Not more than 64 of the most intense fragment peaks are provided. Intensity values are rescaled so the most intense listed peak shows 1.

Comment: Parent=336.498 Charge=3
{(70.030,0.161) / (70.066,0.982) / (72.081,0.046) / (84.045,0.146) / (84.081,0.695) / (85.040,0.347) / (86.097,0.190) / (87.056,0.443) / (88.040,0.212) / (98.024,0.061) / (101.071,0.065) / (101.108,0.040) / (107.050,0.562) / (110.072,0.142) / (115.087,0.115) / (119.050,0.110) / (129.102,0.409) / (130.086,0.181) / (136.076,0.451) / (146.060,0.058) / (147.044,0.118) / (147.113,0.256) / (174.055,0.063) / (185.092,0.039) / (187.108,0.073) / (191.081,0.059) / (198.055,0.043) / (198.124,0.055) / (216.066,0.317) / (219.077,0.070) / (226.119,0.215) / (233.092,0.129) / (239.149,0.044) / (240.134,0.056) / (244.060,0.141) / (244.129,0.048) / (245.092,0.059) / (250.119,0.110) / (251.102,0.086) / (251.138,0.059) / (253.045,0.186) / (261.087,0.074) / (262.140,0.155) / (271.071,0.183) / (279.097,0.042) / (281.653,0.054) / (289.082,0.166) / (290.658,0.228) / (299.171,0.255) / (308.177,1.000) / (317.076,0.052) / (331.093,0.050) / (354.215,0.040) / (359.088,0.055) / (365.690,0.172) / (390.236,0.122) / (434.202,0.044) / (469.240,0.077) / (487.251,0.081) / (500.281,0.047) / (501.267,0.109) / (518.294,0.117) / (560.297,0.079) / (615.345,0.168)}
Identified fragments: {"147.113": "y1 +K", "262.140": "y2 +D", "390.236": "y3 +K", "518.294": "y4 +Q", "615.345": "y5 +P", "308.177": "y5^2+", "365.690": "y6^2+ +D", "129.102": "y1-H2O", "130.086": "y1-NH3", "244.129": "y2-H2O", "187.108": "y3-NH3^2+", "500.281": "y4-H2O", "501.267": "y4-NH3", "251.138": "y4-NH3^2+", "299.171": "y5-H2O^2+", "261.087": "b2-NH3", "87.056": "a1", "250.119": "a2", "198.124": "internal-PQ-CO", "226.119": "internal-PQ", "251.102": "internal-YD-CO", "279.097": "internal-YD", "354.215": "internal-PQK", "469.240": "internal-DPQK", "70.066": "immonium P", "84.045": "immonium Q-NH3", "84.081": "immonium K-NH3", "88.040": "immonium D", "101.071": "immonium Q", "101.108": "immonium K", "136.076": "immonium Y"}
Best hit: NYDPQKDK [high, 99%]
Theoretical neutral mass: 1006.4720 Da | Bonds covered: 6 of 7 | Protein: Large ribosomal subunit protein uL1 (RPL10A, P62906) | Position in protein: 40-47 | Taxon: Homo sapiens

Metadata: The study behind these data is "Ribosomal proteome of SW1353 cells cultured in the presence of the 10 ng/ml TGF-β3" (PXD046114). Origin (species): Homo sapiens. The sample: strain: SW1353; material: isolated ribosomes (cytoplasmic fraction); treatment: control (medium refresh); time: 3 days; medium: DMEM high glucose with 10% fetal calf serum; extract: sucrose cushion ribosome pellet. Digestion enzyme: trypsin. Analysis was carried out on Q Exactive HF.